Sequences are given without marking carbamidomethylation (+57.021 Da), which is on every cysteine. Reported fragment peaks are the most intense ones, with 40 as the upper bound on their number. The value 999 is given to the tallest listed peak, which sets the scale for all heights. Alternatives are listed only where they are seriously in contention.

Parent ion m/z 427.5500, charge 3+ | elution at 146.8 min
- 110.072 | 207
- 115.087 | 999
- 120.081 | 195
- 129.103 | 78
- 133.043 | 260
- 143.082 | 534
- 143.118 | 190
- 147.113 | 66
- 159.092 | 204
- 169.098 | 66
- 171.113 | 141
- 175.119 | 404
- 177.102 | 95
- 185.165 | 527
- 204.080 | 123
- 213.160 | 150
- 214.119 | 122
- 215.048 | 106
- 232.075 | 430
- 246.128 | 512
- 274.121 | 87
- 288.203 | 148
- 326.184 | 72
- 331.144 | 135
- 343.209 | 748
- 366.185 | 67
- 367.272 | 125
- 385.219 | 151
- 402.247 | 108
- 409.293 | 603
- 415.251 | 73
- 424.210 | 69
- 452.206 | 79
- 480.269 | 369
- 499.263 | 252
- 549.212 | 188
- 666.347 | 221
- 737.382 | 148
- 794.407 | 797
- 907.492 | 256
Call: (+43.01)-VACIGAWHPAR
Reliability: 0.99
Molecular formula: C56H85N19O14S
Calculated monoisotopic mass: 1279.6244 Da
Precursor mass error: +2.9 ppm
Matched intensity: 70%
Bond coverage: 9 of 10
Order not fixed by the main ion series: P9-A10
Fragment annotation: 110.072 = imm. H | 115.087 = a1 | 133.043 = imm. C(cam) | 143.082 = b1 | 143.118 = internal IG-CO | 159.092 = imm. W | 169.098 = internal PA | 171.113 = internal IG | 175.119 = y1 | 204.080 = internal AC-CO | 214.119 = b2 | 232.075 = internal AC | 246.128 = internal CI-CO | 274.121 = internal CI | 326.184 = y3-NH3 | 331.144 = internal CIG | 343.209 = y3 | 452.206 = internal GAWH | 480.269 = y4 | 666.347 = y5 | 737.382 = y6 | 794.407 = y7 | 907.492 = y8

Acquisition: Species: Homo sapiens. Protease used: trypsin. The method of fragmentation was HCD.